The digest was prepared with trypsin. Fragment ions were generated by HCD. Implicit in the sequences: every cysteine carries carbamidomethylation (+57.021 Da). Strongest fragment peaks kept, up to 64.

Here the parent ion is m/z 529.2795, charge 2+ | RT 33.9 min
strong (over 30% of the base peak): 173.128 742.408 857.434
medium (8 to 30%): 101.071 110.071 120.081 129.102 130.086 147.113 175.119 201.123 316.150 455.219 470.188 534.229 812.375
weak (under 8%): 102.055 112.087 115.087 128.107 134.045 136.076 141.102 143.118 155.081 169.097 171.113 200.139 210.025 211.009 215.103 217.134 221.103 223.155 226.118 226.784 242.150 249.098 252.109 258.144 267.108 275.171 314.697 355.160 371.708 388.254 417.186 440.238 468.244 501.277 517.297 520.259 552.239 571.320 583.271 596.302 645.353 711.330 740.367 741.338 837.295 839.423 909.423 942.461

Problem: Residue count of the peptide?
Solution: Length: 9 residues.

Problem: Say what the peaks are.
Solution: 101.071 immonium Q; 102.055 immonium E; 129.102 y1-H2O; 130.086 y1-NH3; 147.113 y1; 173.128 a2; 201.123 b2; 215.103 int. VD; 226.118 int. PQ; 242.150 int. LQ; 258.144 y2-NH3; 275.171 y2; 316.150 b3; 355.160 int. PQE; 371.708 y6²⁺; 388.254 y3; 468.244 int. PQEL; 470.188 int. DPQE; 517.297 y4; 596.302 int. PQELQ; 645.353 y5; 742.408 y6; 839.423 y7-H2O; 857.434 y7

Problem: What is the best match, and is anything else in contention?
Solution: TVDPQELQK (confident)

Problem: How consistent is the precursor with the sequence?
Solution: Calculated m/z: 529.2798; error: -0.7 ppm.

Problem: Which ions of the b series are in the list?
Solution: b2 and b3.